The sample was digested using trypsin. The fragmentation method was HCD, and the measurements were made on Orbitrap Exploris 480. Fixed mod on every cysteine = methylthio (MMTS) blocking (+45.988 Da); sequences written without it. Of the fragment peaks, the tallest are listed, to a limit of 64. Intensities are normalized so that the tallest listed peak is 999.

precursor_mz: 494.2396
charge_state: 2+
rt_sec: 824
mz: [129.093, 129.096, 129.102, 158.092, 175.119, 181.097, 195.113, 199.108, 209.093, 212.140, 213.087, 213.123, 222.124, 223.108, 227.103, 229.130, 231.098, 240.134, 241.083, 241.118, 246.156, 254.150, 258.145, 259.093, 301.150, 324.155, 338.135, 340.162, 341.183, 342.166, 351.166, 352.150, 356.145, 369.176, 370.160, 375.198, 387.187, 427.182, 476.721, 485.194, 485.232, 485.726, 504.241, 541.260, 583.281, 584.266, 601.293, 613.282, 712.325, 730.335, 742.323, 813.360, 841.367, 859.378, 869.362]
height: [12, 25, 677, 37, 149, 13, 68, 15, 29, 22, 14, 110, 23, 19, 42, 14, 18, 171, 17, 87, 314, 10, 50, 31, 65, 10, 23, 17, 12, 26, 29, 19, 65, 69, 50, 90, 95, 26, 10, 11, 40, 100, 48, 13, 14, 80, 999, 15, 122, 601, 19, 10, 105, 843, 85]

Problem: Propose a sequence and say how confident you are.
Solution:
#1 SDLAPEEAR (prob. 0.98)

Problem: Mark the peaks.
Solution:
158.092,y1-NH3
175.119,y1
229.130,y2-NH3
246.156,y2
301.150,y5^2+
338.135,internal-PEE-H2O
356.145,internal-PEE
369.176,b4-H2O
375.198,y3
387.187,b4
427.182,internal-APEE
485.232,precursor-H2O^2+
485.726,precursor-NH3^2+
504.241,y4
583.281,y5-H2O
584.266,y5-NH3
601.293,y5
613.282,b6
742.323,b7
813.360,b8